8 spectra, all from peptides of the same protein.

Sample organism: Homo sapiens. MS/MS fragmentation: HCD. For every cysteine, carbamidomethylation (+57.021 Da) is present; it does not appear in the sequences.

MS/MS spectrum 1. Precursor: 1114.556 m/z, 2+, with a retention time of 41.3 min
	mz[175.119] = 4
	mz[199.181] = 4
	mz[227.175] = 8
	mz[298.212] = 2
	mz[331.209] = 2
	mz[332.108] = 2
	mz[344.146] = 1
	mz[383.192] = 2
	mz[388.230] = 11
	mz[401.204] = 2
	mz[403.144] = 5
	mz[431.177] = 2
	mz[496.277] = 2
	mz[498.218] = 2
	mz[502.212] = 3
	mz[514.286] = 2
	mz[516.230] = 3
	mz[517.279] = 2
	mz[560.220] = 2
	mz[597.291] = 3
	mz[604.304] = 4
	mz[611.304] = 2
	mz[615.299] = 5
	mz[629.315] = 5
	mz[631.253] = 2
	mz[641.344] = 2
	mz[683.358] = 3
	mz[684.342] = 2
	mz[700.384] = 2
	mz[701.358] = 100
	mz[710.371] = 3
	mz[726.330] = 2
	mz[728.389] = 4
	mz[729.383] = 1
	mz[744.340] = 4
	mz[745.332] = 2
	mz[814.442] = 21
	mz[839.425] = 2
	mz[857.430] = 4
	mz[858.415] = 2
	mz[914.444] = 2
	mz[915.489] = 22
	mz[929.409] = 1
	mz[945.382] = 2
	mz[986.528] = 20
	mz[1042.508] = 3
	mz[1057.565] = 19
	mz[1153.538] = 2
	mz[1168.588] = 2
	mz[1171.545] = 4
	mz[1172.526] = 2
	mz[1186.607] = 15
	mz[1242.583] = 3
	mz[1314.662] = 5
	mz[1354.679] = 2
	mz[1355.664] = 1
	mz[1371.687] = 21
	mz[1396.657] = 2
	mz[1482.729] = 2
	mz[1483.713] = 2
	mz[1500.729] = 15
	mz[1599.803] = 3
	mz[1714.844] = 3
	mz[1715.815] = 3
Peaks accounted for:
- 175.119: y1 +R
- 331.209: y3 +GV
- 388.230: y4 +G
- 604.304: y6 +SE
- 701.358: y7 +P
- 814.442: y8 +L
- 915.489: y9 +T
- 986.528: y10 +A
- 1057.565: y11 +A
- 1186.607: y12 +E
- 1314.662: y13 +Q
- 1371.687: y14 +G
- 1500.729: y15 +E
- 1599.803: y16 +V
- 227.175: b2 +IL
- 298.212: b3 +A
- 514.286: b5 +SE
- 629.315: b6 +D
- 728.389: b7 +V
- 857.430: b8 +E
- 914.444: b9 +G
- 1042.508: b10 +Q
- 1171.545: b11 +E
- 1242.583: b12 +A
- 1168.588: y12-18
- 1482.729: y15-18
- 1483.713: y15-17
- 496.277: b5-18
- 611.304: b6-18
- 710.371: b7-18
- 1153.538: b11-18
- 1396.657: b14-18
- 199.181: a2
- 700.384: a7
- 332.108: internal SED
- 344.146: internal EDV
- 401.204: internal LASE
- 403.144: internal ASED
- 431.177: internal SEDV
Possible peptides:
  ILASEDVEGQEAATLPSEGGVR [99%]

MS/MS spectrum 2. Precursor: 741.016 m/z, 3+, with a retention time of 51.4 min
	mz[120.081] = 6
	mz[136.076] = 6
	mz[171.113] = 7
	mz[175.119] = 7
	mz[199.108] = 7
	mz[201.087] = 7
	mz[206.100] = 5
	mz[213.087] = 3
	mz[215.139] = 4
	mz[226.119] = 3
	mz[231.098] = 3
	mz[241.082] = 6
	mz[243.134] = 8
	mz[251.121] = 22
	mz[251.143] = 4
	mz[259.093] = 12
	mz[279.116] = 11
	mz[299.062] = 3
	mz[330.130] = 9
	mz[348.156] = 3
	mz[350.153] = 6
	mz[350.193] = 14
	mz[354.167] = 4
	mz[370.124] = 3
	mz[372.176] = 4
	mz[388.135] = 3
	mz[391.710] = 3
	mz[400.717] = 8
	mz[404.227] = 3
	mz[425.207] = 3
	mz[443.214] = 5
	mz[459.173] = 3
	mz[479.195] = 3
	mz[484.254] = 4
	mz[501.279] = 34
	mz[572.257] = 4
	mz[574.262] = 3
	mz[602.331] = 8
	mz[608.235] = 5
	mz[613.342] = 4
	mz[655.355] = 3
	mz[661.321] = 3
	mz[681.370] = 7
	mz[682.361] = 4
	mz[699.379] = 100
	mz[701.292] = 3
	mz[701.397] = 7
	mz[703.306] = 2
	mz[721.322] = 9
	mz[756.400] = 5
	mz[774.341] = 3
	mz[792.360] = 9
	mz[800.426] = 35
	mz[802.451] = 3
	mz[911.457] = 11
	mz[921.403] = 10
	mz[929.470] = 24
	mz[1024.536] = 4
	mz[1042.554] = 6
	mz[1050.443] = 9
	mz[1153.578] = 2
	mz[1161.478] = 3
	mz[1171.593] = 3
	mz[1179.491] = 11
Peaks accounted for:
- 175.119: y1 +R
- 404.227: y3 +TQ
- 501.279: y4 +P
- 251.143: y4^2+
- 602.331: y5 +T
- 699.379: y6 +P
- 350.193: y6^2+
- 800.426: y7 +T
- 400.717: y7^2+
- 929.470: y8 +E
- 1042.554: y9 +L
- 1171.593: y10 +E
- 279.116: b2 +MF
- 350.153: b3 +A
- 479.195: b4 +E
- 608.235: b5 +E
- 721.322: b6 +L
- 792.360: b7 +A
- 921.403: b8 +E
- 1050.443: b9 +E
- 1179.491: b10 +E
- 484.254: y4-17
- 681.370: y6-18
- 391.710: y7-18^2+
- 911.457: y8-18
- 1024.536: y9-18
- 1153.578: y10-18
- 703.306: b6-18
- 1161.478: b10-18
- 251.121: a2
- 171.113: internal TP-28
- 199.108: internal TP
- 201.087: internal AE
- 213.087: internal ET-18
- 215.139: internal EL-28
- 231.098: internal ET
- 241.082: internal EE-18
- 243.134: internal EL
- 259.093: internal EE
- 330.130: internal AEE
- 348.156: internal FAE
- 354.167: internal EEL-18
- 370.124: internal EEE-18
- 372.176: internal EEL
- 388.135: internal EEE
- 443.214: internal AEEL
- 459.173: internal AEEE
- 120.081: immonium F
Possible peptides:
  MFAEELAEEELETPTPTQR [99%]

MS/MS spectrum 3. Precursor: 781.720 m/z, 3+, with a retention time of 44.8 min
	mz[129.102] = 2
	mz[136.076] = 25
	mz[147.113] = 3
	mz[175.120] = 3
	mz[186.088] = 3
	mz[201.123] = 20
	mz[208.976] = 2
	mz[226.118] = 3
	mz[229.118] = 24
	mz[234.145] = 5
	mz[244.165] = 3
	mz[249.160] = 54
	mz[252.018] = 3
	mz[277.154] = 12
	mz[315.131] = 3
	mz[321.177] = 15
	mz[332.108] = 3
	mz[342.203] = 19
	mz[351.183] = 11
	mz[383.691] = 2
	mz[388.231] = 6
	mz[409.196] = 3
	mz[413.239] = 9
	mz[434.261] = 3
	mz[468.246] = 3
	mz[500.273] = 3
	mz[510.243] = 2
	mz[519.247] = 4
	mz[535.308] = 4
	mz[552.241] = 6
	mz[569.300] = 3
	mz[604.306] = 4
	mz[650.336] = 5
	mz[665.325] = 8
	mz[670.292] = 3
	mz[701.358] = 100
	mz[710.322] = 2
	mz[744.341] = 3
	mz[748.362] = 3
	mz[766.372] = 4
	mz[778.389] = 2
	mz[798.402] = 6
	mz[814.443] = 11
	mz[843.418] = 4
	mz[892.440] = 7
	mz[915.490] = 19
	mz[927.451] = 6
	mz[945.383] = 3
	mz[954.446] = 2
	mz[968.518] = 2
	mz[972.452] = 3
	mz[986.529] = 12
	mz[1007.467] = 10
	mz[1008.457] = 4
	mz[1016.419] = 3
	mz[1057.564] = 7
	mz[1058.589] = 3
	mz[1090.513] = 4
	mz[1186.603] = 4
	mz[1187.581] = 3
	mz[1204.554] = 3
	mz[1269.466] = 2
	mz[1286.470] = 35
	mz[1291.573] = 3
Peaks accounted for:
- 175.120: y1 +R
- 388.231: y4 +GGV
- 604.306: y6 +SE
- 701.358: y7 +P
- 351.183: y7^2+
- 814.443: y8 +L
- 915.490: y9 +T
- 986.529: y10 +A
- 1057.564: y11 +A
- 1186.603: y12 +E
- 229.118: b2 +DI
- 342.203: b3 +L
- 413.239: b4 +A
- 500.273: b5 +S
- 744.341: b7 +ED
- 843.418: b8 +V
- 972.452: b9 +E
- 968.518: y10-18
- 954.446: b9-18
- 201.123: a2
- 186.088: internal GQ
- 315.131: internal EGQ
- 332.108: internal SED
Possible peptides:
  DILASEDVEGQEAATLPSEGGVR [90%]

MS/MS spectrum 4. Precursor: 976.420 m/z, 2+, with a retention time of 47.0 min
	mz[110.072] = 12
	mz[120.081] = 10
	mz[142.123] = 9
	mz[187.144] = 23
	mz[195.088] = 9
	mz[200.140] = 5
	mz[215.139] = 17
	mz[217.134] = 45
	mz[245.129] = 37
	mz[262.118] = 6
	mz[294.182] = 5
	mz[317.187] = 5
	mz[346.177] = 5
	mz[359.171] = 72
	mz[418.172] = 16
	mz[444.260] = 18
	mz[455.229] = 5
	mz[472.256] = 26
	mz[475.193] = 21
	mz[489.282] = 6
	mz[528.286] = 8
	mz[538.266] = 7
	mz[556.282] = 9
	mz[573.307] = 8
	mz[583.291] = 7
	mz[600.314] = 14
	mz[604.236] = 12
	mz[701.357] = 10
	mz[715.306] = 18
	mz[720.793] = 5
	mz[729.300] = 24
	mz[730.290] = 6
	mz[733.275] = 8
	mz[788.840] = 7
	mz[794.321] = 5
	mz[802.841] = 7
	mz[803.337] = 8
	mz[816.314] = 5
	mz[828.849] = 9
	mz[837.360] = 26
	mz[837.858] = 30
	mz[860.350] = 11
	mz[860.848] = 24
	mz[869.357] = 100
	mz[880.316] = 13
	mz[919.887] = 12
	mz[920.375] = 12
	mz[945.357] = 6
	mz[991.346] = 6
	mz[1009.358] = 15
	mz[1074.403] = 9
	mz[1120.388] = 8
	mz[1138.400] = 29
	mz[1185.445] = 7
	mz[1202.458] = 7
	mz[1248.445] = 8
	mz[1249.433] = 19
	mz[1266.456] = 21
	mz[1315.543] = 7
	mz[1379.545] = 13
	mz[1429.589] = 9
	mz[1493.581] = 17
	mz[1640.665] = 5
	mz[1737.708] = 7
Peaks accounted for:
- 418.172: y3 +HFD
- 475.193: y4 +G
- 604.236: y5 +E
- 733.275: y6 +E
- 880.316: y7 +M[Oxidation]
- 1009.358: y8 +E
- 1138.400: y9 +E
- 1266.456: y10 +Q
- 1379.545: y11 +L
- 1493.581: y12 +N
- 1640.665: y13 +F
- 1737.708: y14 +P
- 869.357: y14^2+
- 919.887: y15^2+ +T
- 215.139: b2 +IT
- 573.307: b5 +PFN
- 816.314: y7-64
- 945.357: y8-64
- 991.346: y8-18
- 1074.403: y9-64
- 1120.388: y9-18
- 1202.458: y10-64
- 1248.445: y10-18
- 1249.433: y10-17
- 1315.543: y11-64
- 1429.589: y12-64
- 837.360: y14-64^2+
- 860.350: y14-18^2+
- 860.848: y14-17^2+
- 294.182: b3-18
- 556.282: b5-17
- 187.144: a2
- 195.088: internal GH
- 217.134: internal PF-28
- 245.129: internal PF
- 262.118: internal FN
- 346.177: internal TPF
- 359.171: internal PFN
- 472.256: internal PFNL
- 600.314: internal PFNLQ
- 110.072: immonium H
- 120.081: immonium F
- 837.858: y14-64^2+ isotope
Possible peptides:
  ITPFNLQEEM[Oxidation]EEGHFD [99%]

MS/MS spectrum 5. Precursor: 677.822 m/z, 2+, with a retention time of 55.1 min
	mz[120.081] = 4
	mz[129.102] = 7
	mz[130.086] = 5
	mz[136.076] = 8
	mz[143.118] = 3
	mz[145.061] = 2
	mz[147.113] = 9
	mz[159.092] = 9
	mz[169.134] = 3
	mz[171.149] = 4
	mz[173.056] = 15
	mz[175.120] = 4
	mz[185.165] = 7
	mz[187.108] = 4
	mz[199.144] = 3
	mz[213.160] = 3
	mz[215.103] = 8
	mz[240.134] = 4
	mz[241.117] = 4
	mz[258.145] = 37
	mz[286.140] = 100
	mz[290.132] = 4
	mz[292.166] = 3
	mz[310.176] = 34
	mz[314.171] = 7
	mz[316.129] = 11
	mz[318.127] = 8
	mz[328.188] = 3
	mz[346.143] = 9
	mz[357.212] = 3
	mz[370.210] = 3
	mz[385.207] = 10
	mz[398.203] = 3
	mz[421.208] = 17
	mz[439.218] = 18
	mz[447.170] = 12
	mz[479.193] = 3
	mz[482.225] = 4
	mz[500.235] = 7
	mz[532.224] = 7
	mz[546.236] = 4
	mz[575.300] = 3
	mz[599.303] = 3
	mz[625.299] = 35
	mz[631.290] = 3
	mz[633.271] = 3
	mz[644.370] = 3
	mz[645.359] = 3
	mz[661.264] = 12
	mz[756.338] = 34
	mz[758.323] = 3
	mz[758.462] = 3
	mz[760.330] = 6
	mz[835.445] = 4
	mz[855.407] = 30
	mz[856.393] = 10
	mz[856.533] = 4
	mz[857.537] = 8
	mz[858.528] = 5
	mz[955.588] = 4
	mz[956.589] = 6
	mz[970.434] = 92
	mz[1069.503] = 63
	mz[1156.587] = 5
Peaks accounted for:
- 147.113: y1 +K
- 310.176: y2 +Y
- 439.218: y3 +E
- 625.299: y4 +W
- 756.338: y5 +M
- 855.407: y6 +V
- 970.434: y7 +D
- 1069.503: y8 +V
- 173.056: b2 +DG
- 286.140: b3 +L
- 385.207: b4 +V
- 500.235: b5 +D
- 599.303: b6 +V
- 129.102: y1-18
- 130.086: y1-17
- 292.166: y2-18
- 421.208: y3-18
- 482.225: b5-18
- 145.061: a2
- 258.145: a3
- 357.212: a4
- 185.165: internal LV-28
- 187.108: internal VD-28
- 213.160: internal LV
- 215.103: internal VD
- 290.132: internal MW-28
- 314.171: internal VDV
- 316.129: internal WE
- 318.127: internal MW
- 328.188: internal LVD
- 346.143: internal DVM
- 447.170: internal MWE
- 479.193: internal WEY
- 532.224: internal DVMW
- 546.236: internal VMWE
- 136.076: immonium Y
- 159.092: immonium W
Possible peptides:
  DGLVDVMWEYK [99%]

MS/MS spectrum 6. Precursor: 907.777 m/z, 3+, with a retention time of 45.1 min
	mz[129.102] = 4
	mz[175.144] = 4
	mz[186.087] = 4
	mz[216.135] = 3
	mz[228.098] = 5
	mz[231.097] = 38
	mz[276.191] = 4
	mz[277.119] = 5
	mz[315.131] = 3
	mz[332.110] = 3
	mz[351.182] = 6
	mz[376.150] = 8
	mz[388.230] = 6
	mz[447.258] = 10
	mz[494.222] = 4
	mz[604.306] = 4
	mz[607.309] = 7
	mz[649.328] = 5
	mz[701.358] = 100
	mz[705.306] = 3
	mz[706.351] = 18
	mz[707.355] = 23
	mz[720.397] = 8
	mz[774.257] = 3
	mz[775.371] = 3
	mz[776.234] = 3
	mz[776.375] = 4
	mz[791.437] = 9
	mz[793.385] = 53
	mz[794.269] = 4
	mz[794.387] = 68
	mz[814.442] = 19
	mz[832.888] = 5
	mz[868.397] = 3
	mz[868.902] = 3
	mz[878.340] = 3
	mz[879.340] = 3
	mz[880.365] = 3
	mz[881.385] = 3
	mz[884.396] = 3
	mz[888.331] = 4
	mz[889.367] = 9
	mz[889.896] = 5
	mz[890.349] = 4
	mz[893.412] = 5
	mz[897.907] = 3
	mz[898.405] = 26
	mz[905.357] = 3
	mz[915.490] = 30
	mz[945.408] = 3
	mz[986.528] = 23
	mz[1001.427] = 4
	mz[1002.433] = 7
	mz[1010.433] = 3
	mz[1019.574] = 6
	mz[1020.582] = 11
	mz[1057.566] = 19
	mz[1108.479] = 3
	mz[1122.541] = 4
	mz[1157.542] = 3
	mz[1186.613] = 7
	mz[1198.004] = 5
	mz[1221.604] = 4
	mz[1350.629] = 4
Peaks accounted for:
- 388.230: y4
- 604.306: y6 +SE
- 701.358: y7 +P
- 351.182: y7^2+
- 814.442: y8 +L
- 915.490: y9 +T
- 986.528: y10 +A
- 1057.566: y11 +A
- 1186.613: y12 +E
- 216.135: b2 +SK
- 494.222: b4 +YD
- 607.309: b5 +I
- 720.397: b6 +L
- 791.437: b7 +A
- 1122.541: b10 +SED
- 1221.604: b11 +V
- 1350.629: b12 +E
- 832.888: b15^2+ +GQE
- 868.397: b16^2+ +A
- 649.328: y13-17^2+
- 186.087: internal GQ
- 315.131: internal EGQ
- 332.110: internal SED
- 868.902: b16^2+ isotope
Possible peptides:
  SKYDILASEDVEGQEAATLPSEGGVR [99%]

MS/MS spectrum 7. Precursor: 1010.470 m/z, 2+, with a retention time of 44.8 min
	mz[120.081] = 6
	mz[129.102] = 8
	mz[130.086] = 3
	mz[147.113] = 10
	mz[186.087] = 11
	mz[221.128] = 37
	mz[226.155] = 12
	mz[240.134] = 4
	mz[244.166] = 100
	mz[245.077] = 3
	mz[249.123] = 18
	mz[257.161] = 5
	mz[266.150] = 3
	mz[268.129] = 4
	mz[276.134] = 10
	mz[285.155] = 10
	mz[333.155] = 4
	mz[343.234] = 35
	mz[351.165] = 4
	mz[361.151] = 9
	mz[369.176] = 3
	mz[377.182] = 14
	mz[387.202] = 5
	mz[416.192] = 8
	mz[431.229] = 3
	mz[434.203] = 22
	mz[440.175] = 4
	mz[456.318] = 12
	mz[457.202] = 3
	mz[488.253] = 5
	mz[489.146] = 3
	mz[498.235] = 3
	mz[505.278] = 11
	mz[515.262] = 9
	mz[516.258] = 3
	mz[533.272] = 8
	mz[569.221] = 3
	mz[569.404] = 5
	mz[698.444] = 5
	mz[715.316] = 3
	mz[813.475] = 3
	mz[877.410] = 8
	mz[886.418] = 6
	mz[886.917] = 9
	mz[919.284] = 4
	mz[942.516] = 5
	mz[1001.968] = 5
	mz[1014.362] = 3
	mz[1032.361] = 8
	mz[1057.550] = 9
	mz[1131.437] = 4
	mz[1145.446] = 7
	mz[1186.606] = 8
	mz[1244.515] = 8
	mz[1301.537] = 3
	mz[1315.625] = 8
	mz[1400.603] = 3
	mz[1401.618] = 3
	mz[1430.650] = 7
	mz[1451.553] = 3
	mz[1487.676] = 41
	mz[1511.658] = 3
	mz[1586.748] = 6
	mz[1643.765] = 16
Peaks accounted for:
- 147.113: y1 +K
- 244.166: y2 +P
- 343.234: y3 +V
- 456.318: y4 +I
- 569.404: y5 +I
- 698.444: y6 +E
- 813.475: y7 +D
- 942.516: y8 +E
- 1057.550: y9 +D
- 1315.625: y11 +EE
- 1430.650: y12 +D
- 1487.676: y13 +G
- 1586.748: y14 +V
- 1643.765: y15 +G
- 886.418: y16^2+ +Q
- 249.123: b2 +TF
- 377.182: b3 +Q
- 434.203: b4 +G
- 533.272: b5 +V
- 1451.553: b13
- 129.102: y1-18
- 130.086: y1-17
- 226.155: y2-18
- 877.410: y16-18^2+
- 416.192: b4-18
- 515.262: b5-18
- 221.128: a2
- 505.278: a5
- 1001.968: precursor-17^2+
- 186.087: internal QG
- 245.077: internal DE
- 276.134: internal FQ
- 285.155: internal QGV
- 333.155: internal FQG
- 489.146: internal DEED
- 120.081: immonium F
- 886.917: y16^2+ isotope
Possible peptides:
  TFQGVGDEEDEDEIIVPK [99%]

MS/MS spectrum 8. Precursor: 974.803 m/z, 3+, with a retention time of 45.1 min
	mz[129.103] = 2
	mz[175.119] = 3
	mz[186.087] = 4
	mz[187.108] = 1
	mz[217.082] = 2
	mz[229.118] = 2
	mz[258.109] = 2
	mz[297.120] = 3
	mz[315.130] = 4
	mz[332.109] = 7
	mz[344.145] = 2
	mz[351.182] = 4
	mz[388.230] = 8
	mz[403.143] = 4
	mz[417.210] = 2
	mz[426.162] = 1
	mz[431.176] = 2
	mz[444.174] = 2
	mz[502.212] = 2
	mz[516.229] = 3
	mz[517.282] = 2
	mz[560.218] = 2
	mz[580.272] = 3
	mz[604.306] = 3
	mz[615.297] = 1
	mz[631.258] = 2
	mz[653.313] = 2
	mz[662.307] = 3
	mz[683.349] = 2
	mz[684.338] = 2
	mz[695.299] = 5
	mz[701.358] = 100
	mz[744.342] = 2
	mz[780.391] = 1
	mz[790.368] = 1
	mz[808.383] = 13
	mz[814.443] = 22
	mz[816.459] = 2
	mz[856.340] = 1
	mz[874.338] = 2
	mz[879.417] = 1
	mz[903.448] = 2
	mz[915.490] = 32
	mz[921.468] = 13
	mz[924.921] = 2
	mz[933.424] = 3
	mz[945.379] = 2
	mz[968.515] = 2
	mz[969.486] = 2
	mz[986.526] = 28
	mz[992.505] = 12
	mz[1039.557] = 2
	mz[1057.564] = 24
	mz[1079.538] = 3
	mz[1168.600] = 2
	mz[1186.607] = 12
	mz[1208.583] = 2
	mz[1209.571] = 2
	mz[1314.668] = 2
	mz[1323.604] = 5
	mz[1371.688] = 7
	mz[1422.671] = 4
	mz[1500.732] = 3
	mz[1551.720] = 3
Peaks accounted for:
- 175.119: y1 +R
- 388.230: y4 +GGV
- 604.306: y6 +SE
- 701.358: y7 +P
- 351.182: y7^2+
- 814.443: y8 +L
- 915.490: y9 +T
- 986.526: y10 +A
- 1057.564: y11 +A
- 1186.607: y12 +E
- 1314.668: y13 +Q
- 1371.688: y14 +G
- 1500.732: y15 +E
- 417.210: b5
- 580.272: b6 +Y
- 695.299: b7 +D
- 808.383: b8 +I
- 921.468: b9 +L
- 992.505: b10 +A
- 1079.538: b11 +S
- 1208.583: b12 +E
- 1323.604: b13 +D
- 662.307: b13^2+
- 1422.671: b14 +V
- 1551.720: b15 +E
- 933.424: b18^2+ +GQE
- 683.349: y7-18
- 684.338: y7-17
- 968.515: y10-18
- 1039.557: y11-18
- 1168.600: y12-18
- 790.368: b8-18
- 780.391: a8
- 186.087: internal GQ
- 217.082: internal SE
- 229.118: internal DI
- 258.109: internal QE
- 297.120: internal EGQ-18
- 315.130: internal EGQ
- 332.109: internal SED
- 344.145: internal EDV
- 431.176: internal SEDV
- 444.174: internal EGQE
Possible peptides:
  GGSSKYDILASEDVEGQEAATLPSEGGVR [99%]

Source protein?
CD2 antigen cytoplasmic tail-binding protein 2 (CD2BP2, O95400).

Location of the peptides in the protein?
TFQGVGDEEDEDEIIVPK (7-24), GGSSKYDILASEDVEGQEAATLPSEGGVR (58-86), SKYDILASEDVEGQEAATLPSEGGVR (61-86), DILASEDVEGQEAATLPSEGGVR (64-86), ILASEDVEGQEAATLPSEGGVR (65-86), ITPFNLQEEMEEGHFD (87-102), MFAEELAEEELETPTPTQR (250-268), DGLVDVMWEYK (276-286).

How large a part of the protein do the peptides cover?
A total of 93 of 341 residues (27%).